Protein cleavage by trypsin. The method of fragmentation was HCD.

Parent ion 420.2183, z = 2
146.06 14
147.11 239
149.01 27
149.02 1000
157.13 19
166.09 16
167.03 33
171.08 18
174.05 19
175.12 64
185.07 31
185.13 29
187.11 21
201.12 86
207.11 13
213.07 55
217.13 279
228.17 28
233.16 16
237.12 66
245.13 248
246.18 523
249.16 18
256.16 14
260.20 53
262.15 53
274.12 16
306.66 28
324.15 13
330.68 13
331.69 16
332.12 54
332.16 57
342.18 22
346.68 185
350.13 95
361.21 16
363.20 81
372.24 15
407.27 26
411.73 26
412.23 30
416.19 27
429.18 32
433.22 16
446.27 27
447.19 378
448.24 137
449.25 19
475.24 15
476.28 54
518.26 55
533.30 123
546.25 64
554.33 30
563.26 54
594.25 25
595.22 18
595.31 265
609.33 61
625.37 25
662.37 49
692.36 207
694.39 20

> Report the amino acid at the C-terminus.
It is lysine (K).

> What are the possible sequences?
FPFSDVK [0.99]

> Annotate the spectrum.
{"147.11": "y1", "246.18": "y2", "361.21": "y3", "448.24": "y4", "595.31": "y5", "692.36": "y6", "346.68": "y6++", "245.13": "b2", "594.25": "b5", "228.17": "y2-H2O", "217.13": "a2", "332.12": "FSD-H2O internal", "332.16": "PFS internal", "350.13": "FSD internal", "447.19": "PFSD internal", "546.25": "PFSDV internal"}

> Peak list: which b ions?
b2 and b5.